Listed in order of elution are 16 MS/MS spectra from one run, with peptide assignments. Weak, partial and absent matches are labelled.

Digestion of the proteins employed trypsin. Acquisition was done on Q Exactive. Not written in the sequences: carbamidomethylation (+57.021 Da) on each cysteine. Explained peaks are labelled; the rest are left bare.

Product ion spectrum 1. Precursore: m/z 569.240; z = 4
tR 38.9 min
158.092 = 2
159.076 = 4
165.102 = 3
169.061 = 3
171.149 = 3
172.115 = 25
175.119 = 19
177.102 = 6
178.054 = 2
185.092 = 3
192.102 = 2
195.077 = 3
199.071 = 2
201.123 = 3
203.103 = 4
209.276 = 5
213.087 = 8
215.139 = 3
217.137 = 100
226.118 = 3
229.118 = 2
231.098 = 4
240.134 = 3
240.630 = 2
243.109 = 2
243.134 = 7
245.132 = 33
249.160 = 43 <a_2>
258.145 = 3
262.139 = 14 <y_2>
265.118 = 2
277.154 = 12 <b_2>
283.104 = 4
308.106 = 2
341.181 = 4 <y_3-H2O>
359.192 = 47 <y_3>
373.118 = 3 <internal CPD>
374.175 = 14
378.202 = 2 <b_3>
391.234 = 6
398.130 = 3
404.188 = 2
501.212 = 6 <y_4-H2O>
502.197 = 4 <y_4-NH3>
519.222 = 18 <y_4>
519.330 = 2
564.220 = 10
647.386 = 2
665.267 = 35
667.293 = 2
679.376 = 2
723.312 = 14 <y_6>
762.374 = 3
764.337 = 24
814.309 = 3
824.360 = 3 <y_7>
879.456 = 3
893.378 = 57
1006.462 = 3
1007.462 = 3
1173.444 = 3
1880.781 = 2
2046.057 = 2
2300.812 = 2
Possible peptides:
1) LYTEGKHECDSETGFCPDK via the M+1 peak | 0.90
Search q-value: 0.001
Residues whose order the peaks leave open: L1-Y2, E4-E12, G14-F15, D18-K19

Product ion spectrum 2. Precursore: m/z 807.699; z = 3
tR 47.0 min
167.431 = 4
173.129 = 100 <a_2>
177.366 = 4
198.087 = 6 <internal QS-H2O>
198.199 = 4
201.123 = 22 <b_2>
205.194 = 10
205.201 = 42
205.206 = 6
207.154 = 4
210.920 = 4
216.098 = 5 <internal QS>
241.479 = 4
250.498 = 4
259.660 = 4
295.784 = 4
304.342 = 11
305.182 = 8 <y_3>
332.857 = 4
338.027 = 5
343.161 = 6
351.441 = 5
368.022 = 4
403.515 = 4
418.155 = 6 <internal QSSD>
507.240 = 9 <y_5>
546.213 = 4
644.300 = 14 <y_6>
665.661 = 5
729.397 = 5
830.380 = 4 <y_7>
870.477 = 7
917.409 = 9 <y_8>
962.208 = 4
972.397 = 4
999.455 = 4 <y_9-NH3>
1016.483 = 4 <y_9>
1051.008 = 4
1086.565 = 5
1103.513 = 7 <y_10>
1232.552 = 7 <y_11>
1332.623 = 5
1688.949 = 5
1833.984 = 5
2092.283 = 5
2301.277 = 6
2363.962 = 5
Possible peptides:
1) TVQSSDQSQEVESVSWHSDGTK | 0.90
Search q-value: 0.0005
Residues whose order the peaks leave open: T1-V2, Q3-V11, S18-D19, G20-K22

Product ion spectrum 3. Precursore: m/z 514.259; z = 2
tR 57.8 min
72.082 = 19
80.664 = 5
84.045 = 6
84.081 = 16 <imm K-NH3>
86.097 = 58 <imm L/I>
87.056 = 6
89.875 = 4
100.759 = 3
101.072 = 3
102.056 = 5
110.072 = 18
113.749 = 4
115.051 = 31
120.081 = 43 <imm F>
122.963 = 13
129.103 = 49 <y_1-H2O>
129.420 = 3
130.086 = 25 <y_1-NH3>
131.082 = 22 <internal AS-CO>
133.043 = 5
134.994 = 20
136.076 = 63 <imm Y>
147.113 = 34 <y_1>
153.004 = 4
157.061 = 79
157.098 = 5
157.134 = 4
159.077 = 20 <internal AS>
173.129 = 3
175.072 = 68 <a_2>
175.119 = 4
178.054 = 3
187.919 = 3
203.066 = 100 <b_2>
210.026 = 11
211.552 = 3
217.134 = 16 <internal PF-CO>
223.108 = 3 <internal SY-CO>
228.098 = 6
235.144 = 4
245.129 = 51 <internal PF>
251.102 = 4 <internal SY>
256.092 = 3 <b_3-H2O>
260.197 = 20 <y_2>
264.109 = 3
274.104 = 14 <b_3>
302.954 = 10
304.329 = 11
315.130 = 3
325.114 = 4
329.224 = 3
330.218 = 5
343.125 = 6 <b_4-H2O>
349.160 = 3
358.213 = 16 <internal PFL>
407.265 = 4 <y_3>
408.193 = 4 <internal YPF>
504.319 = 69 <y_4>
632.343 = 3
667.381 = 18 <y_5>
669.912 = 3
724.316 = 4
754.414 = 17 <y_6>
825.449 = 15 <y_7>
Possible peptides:
1) SDASYPFLK | 0.50
2) SDASYPFIK | 0.50
These differ only by I and L, which have the same mass.

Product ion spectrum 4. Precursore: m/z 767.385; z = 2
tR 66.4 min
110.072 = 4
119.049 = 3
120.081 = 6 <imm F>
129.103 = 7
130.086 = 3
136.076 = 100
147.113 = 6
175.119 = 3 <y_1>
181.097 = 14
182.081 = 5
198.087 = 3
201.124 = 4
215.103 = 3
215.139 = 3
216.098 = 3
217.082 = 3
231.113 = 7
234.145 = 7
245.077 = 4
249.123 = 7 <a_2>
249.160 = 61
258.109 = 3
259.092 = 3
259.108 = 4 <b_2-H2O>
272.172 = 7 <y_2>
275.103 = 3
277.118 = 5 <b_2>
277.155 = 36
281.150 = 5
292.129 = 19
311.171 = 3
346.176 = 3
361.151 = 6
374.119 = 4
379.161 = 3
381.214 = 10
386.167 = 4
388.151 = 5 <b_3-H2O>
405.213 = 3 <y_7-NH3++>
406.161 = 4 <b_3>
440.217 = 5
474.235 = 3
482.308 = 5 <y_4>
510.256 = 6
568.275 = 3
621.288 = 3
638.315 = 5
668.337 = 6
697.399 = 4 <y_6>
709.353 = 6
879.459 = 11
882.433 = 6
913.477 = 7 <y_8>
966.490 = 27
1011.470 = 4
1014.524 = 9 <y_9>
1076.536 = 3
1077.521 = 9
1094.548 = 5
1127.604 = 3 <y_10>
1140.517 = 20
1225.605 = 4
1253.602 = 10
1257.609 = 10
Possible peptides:
1) EFELTSETNPIPR via the M+1 peak | 0.90
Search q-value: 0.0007
Residues whose order the peaks leave open: E1-F2, S6-E7, T8-N9, P10-I11

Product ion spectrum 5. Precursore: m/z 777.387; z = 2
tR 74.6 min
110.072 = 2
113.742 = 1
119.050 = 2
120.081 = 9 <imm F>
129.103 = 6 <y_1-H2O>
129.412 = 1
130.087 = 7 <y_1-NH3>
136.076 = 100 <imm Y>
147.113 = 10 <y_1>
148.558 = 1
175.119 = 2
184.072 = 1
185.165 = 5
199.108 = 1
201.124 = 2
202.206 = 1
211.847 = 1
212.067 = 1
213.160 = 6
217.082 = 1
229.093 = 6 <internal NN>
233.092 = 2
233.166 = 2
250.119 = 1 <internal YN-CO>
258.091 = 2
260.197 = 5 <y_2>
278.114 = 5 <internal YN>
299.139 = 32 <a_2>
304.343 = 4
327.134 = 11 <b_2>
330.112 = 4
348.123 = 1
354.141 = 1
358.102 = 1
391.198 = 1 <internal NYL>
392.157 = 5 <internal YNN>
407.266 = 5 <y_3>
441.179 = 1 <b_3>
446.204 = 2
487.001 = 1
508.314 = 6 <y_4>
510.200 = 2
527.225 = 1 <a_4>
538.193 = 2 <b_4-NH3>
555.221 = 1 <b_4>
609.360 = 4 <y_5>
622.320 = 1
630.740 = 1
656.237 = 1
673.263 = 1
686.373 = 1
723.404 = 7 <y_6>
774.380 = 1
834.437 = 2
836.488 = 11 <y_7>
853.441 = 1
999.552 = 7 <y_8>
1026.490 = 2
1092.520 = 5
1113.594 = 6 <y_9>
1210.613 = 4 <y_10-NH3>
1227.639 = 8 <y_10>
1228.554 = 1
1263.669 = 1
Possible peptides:
1) YYNNYLNTTFIK | 0.99
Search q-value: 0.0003
Residues whose order the peaks leave open: none

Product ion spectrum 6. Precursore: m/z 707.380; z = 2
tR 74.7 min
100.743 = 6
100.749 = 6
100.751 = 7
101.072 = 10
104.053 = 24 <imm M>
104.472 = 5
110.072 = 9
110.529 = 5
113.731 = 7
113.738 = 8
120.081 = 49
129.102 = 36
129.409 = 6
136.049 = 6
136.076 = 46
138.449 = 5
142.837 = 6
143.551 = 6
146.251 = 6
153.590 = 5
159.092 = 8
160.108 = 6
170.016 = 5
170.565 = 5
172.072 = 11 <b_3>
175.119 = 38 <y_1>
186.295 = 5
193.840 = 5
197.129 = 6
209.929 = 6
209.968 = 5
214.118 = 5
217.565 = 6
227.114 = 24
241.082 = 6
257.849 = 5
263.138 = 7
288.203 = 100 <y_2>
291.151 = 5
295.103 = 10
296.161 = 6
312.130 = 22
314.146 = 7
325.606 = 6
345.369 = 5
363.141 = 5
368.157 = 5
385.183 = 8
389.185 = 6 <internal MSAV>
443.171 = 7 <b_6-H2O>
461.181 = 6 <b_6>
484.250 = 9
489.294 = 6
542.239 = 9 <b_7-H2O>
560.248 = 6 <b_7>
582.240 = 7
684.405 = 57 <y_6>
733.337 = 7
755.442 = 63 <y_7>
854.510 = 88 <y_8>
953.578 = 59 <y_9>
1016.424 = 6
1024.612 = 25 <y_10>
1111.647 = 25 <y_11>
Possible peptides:
1) GGGMSAVVAPIADIR | 0.99
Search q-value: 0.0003
Residues whose order the peaks leave open: P10-D13

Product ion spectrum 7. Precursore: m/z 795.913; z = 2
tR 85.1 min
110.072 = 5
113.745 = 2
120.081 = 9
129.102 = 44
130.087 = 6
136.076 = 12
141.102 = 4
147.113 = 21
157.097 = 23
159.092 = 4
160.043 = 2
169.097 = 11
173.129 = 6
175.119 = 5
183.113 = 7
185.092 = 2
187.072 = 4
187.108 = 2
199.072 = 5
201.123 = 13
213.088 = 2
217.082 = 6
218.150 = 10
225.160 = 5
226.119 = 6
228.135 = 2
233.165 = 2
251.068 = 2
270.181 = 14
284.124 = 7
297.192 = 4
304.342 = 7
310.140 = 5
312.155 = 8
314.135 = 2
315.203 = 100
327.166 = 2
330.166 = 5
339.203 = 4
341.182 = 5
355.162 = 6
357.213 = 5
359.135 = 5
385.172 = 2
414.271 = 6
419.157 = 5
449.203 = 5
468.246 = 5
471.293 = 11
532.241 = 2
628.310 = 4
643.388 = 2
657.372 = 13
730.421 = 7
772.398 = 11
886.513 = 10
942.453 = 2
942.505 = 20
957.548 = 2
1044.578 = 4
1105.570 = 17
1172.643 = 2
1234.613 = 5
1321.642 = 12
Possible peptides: unknown

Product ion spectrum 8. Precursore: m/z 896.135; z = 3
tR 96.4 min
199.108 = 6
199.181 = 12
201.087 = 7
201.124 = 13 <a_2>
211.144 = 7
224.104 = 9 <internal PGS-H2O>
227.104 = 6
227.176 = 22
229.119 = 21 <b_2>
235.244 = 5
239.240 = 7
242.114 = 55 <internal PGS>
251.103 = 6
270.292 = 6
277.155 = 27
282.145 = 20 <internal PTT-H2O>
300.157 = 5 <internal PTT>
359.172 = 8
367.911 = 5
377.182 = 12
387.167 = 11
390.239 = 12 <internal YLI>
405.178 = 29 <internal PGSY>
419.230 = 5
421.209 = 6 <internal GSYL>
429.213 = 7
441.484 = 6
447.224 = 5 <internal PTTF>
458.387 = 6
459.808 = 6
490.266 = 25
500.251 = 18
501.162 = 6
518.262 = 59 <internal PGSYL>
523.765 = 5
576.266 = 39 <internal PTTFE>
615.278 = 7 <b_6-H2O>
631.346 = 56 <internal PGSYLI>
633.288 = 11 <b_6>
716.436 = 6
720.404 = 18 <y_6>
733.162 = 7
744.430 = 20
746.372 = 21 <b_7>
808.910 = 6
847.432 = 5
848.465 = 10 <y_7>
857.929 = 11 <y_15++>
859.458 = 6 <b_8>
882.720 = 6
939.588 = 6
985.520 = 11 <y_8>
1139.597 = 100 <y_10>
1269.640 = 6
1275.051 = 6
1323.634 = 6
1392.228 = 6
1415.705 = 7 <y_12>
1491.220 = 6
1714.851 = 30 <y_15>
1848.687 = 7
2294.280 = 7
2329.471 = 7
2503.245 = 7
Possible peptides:
1) LDPGSYLIIPTTFEPGHQGEFIVR | 0.90
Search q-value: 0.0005
Residues whose order the peaks leave open: L1-D2, P3-Y6, P10-T12, F13-E14, P15-G16, G19-R24

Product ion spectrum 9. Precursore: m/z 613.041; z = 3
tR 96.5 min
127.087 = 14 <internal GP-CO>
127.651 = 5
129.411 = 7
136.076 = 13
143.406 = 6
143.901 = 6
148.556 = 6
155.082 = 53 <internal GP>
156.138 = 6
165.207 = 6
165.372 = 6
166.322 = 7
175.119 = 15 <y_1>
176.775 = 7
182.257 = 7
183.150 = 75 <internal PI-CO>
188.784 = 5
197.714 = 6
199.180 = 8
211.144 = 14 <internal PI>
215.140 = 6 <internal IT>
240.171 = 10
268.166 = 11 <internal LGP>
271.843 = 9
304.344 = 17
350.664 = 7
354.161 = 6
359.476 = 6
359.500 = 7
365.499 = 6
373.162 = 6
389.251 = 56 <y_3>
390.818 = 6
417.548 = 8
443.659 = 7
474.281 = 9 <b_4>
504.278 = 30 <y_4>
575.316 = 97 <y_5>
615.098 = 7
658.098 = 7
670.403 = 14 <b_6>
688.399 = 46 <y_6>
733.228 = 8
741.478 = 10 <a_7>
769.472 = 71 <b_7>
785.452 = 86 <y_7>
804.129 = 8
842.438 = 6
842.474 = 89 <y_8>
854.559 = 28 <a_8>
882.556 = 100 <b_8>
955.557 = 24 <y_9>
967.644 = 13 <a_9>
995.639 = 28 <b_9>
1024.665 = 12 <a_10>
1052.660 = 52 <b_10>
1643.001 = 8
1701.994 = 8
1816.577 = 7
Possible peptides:
1) GFIRPVVLLGPIADITR | 0.99
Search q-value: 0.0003
Residues whose order the peaks leave open: G1-R4, P5-V6, I15-T16

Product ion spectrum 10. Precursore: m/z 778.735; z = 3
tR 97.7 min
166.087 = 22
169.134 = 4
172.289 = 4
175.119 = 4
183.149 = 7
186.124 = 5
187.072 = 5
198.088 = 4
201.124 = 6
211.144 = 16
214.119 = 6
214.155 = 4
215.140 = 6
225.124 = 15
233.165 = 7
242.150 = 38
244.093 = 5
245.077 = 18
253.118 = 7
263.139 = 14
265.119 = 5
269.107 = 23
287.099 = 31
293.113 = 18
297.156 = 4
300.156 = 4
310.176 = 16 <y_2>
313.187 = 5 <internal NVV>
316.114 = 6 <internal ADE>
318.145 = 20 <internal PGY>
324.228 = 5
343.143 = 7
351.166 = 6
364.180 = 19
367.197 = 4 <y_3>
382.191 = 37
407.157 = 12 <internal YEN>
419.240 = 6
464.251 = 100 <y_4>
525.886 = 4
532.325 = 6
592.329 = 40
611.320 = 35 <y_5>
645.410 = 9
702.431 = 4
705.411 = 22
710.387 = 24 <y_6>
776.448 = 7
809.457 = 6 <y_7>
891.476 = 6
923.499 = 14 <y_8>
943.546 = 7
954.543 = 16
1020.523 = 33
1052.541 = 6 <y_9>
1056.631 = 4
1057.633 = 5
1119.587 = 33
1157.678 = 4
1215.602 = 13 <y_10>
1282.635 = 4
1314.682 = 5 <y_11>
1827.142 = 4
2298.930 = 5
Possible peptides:
1) YMIPVVADEVYENVVFPGYK via the M+2 peak | 0.90
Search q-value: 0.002
Residues whose order the peaks leave open: Y1-E9, Y19-K20

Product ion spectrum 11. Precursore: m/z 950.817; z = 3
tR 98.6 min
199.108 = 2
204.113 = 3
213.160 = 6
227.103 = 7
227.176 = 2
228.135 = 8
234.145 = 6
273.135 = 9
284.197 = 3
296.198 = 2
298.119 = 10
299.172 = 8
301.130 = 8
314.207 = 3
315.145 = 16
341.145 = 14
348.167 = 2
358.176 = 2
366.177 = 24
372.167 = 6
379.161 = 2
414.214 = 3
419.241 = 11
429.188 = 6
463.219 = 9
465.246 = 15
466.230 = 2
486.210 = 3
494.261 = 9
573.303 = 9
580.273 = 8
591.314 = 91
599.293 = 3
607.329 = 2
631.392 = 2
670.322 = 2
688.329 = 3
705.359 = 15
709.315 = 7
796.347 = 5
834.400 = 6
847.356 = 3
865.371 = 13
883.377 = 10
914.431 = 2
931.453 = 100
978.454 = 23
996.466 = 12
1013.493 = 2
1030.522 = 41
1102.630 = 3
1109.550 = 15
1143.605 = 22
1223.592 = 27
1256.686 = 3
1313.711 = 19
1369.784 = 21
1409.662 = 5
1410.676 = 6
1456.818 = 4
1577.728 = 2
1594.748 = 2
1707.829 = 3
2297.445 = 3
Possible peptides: not identified

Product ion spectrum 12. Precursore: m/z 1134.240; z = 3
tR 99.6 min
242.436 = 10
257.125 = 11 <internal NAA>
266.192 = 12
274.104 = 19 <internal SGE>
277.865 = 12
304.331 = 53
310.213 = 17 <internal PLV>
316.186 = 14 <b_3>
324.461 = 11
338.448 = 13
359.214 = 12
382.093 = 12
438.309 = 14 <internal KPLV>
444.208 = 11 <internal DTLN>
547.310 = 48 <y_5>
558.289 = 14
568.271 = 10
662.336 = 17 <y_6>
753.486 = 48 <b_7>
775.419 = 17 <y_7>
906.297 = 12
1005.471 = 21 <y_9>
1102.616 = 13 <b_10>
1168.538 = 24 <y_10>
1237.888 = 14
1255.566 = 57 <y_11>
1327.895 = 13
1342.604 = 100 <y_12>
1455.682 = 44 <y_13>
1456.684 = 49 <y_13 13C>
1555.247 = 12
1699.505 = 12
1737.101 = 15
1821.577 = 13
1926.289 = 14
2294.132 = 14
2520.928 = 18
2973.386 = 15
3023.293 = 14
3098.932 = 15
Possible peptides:
1) TLTKPLVSFDTLNAASGEVLSSYDDLDSDVVK via the M+1 peak | 0.80
2) TLTKPLVSFDTLN[Deamidated]AASGEVLSSYDDLDSDVVK | 0.10
Either deamidation, or the instrument picked a heavier isotope.

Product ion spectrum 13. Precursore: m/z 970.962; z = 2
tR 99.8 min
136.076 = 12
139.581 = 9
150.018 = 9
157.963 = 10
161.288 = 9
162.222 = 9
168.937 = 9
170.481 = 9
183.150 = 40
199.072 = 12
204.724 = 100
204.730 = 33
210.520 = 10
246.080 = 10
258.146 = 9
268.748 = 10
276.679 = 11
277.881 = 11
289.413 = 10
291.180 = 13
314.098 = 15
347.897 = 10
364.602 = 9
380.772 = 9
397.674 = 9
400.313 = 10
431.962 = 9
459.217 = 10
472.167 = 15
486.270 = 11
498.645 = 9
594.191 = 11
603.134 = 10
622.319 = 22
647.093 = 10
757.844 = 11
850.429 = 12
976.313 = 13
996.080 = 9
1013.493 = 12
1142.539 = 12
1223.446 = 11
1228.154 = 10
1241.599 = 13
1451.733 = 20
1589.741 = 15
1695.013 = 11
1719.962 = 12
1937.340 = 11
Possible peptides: no reliable match

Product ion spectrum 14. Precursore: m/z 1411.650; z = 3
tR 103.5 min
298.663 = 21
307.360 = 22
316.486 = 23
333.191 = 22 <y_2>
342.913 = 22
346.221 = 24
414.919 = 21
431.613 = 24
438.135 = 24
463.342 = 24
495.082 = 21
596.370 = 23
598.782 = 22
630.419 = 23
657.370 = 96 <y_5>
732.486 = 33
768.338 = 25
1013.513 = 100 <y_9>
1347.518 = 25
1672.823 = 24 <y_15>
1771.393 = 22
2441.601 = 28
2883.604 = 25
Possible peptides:
1) QSFSSYPGTLTSGDDFYMLSSGMVSQETTIGNANPNLWK via the M+2 peak | 0.60
2) something unlisted | 0.40

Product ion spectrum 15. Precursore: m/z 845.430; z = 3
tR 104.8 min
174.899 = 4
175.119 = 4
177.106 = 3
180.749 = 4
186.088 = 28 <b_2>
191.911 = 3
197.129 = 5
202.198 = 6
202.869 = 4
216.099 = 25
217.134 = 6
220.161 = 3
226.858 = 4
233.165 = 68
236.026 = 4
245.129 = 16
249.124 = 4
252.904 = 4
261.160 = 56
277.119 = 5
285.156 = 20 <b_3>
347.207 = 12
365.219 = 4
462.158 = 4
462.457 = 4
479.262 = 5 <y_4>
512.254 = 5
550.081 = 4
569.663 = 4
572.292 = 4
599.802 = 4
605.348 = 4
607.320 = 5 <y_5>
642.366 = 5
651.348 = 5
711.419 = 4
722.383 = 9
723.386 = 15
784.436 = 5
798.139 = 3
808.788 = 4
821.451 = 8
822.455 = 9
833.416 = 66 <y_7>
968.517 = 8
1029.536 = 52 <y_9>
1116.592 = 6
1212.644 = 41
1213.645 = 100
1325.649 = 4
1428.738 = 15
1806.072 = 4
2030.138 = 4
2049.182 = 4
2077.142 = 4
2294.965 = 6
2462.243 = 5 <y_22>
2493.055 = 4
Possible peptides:
1) ANVM[Oxidation]LLAAEFEDALPVPEQGQFK via the M+1 peak | 0.60
2) ANVMLLAAEFEDALP[Oxidation]VPEQGQFK via the M+1 peak | 0.30
The doubt is over which residue is modified.

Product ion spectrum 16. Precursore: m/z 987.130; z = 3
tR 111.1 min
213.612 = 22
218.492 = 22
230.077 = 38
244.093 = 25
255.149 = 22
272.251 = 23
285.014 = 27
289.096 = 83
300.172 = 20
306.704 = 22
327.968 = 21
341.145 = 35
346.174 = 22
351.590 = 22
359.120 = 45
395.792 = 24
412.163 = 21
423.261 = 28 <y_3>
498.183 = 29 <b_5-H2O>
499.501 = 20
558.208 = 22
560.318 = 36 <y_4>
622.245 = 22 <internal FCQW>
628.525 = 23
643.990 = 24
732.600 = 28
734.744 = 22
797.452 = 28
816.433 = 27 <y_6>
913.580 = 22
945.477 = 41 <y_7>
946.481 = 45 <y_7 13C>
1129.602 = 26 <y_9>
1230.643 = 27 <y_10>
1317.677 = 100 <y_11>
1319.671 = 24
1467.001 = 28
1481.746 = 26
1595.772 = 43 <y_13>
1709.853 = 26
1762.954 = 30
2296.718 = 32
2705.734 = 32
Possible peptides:
1) GVDN[Deamidated]EFCQWLLDYSTALEQQHYIK via the M+1 peak | 0.55
2) GVDNEFCQWLLDYSTALEQQHYIK via the M+2 peak | 0.20
3) GVDNEFCQ[Deamidated]WLLDYSTALEQQHYIK via the M+1 peak | 0.10
Either deamidation, or the instrument picked a heavier isotope.